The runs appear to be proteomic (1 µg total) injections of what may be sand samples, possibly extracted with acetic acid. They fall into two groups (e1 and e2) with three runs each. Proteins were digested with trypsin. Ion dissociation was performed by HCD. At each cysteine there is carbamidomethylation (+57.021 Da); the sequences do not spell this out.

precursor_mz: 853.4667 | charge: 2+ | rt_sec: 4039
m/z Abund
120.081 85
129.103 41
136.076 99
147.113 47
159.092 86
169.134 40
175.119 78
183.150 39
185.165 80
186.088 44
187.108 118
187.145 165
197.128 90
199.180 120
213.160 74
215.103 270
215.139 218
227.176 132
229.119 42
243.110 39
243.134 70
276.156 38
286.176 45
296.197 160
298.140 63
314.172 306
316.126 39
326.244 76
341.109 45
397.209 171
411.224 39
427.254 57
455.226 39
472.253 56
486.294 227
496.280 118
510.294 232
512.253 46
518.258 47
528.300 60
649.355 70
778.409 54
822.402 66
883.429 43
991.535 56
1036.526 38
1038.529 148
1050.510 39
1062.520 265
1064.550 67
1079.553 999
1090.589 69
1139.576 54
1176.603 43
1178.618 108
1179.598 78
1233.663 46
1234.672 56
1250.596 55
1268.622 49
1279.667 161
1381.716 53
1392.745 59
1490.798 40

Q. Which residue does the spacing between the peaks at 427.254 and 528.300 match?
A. Observed 101.046, residue mass 101.048, matched to threonine (T).

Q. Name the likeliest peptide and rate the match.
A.
#1 DVVITVPVYFTPAER (99%)

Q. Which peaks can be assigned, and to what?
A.
| m/z | ion |
|---|---|
| 175.12 | y(1) |
| 472.25 | y(4) |
| 883.43 | y(7) |
| 1079.55 | y(9) |
| 1178.62 | y(10) |
| 1279.67 | y(11) |
| 1392.75 | y(12) |
| 215.10 | b(2) |
| 314.17 | b(3) |
| 427.25 | b(4) |
| 528.30 | b(5) |
| 1234.67 | b(11) |
| 455.23 | y(4)-NH3 |
| 1062.52 | y(9)-NH3 |
| 510.29 | b(5)-H2O |
| 187.11 | a(2) |
| 286.18 | a(3) |
| 169.13 | int VP-CO |
| 185.17 | int VI-CO |
| 187.15 | int IT-CO |
| 197.13 | int VP |
| 213.16 | int VI |
| 215.14 | int IT |
| 296.20 | int VPV |
| 298.14 | int PAE |
| 120.08 | imm(F) |
| 136.08 | imm(Y) |

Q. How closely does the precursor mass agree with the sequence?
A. Calculated m/z: 853.4616; error: +6.0 ppm.

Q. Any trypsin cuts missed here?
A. Zero.

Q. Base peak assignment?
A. The identity of the m/z 1079.553 peak is y(9): the last 9 residues (PVYFTPAER), charge 1+.